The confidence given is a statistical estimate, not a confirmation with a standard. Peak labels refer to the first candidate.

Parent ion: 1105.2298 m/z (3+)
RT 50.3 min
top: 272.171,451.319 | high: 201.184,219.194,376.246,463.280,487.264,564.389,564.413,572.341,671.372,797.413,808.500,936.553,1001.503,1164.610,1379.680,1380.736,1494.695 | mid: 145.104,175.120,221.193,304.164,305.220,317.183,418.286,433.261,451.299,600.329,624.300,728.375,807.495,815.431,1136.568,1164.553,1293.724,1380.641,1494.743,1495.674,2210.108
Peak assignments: 451.319: y1 +K(itraq8), 564.413: y2 +L, 807.495: y4 +GW, 936.553: y5 +E, 1293.724: y8 +DEL, 1380.736: y9 +S, 376.246: b1 +(itraq8)-A, 463.280: b2 +S, 600.329: b3 +H, 671.372: b4 +A, 815.431: b6 +GS, 1001.503: b7 +W, 1164.553: b8 +Y, 1380.641: b10 +TD, 1494.695: b11 +N, 797.413: b6-H2O, 624.300: b9-H2O^2, 572.341: a3, 1136.568: a8
Top hit: (itraq8)-ASHAGSWYTDNPTQLSDELEGWLK(itraq8) (0.99)
PTMs: an iTRAQ 8-plex tag on the N-terminus and an iTRAQ 8-plex tag on K24
Formula: C134[13C]14H221N37[15N]2O47
Bonds covered: 15 of 23
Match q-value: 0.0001
From protein: Protein MEMO1 (Ahy_A08g040935, A0A444XX95)
Measured neutral mass: 3312.668 Da
Residues whose order the peaks leave open: G5-S6, T9-D10, P12-L15, D17-L19, G21-W22

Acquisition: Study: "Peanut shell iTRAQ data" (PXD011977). The specimen is from Arachis hypogaea. Experimental condition: run type: fraction series; material: shell; extract: high-pH reversed-phase peptide fraction; itraq channels: mixed treatment conditions. Enzyme used for proteolysis: trypsin. Instrument: TripleTOF 5600.